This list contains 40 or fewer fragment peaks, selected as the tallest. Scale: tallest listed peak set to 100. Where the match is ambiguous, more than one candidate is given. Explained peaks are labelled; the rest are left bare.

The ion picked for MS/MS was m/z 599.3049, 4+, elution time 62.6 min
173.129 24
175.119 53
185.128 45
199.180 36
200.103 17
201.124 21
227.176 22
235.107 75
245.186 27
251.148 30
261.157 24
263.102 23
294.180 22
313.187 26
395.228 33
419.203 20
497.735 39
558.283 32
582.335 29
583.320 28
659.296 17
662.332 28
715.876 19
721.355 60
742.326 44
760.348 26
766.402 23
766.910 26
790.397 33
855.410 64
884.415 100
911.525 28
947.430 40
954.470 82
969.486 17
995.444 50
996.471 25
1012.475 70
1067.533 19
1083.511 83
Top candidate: unassigned
Observed mass: 2393.190 Da

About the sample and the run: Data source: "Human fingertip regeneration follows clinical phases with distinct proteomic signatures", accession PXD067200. Taxonomy: Homo sapiens. Proteolytic enzyme: trypsin. Spectrometer: Q Exactive HF.